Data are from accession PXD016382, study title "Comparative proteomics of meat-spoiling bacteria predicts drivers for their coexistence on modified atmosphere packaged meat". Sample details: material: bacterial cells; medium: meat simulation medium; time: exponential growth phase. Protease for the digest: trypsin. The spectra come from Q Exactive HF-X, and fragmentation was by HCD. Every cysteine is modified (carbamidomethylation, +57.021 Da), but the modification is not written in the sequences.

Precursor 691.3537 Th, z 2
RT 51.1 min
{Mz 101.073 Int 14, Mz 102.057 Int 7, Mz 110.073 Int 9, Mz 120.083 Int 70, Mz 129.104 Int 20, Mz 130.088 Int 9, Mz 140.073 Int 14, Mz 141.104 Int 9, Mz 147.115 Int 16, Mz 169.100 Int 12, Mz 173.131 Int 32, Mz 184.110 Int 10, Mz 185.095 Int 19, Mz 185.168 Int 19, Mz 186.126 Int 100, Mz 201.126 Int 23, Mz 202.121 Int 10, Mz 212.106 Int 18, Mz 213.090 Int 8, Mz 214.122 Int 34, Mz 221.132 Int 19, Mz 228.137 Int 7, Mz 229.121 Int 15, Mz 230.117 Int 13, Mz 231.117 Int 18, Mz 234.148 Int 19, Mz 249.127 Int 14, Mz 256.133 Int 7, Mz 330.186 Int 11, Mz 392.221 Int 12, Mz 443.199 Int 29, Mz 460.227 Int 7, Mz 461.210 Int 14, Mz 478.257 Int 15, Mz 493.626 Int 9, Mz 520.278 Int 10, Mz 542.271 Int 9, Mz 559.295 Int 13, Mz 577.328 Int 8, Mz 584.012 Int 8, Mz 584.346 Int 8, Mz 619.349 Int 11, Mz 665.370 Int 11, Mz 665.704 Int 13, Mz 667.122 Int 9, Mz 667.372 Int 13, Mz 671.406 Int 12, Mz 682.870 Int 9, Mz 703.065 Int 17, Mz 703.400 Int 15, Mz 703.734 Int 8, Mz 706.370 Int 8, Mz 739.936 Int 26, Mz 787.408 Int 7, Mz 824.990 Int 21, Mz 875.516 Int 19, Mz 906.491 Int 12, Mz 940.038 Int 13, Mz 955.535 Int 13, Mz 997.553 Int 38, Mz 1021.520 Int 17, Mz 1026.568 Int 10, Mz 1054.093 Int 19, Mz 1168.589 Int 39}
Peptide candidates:
1. NVFDSLEVTETK (prob. 0.99)
Chemical formula: C60H96N14O23
Matched intensity: 33%
Cleavages seen: 7 of 11
Order not fixed by the main ion series: N1-V2, S5-L6, T9-T11
Assigned peaks:
186.126 a(2)
120.083 immonium F
1168.589 y(10)
214.122 b(2)
129.104 y(1)-H2O
1021.520 y(9)
147.115 y(1)
478.257 y(4)
906.491 y(8)
130.088 y(1)-NH3
706.370 y(6)
577.328 y(5)
102.057 immonium E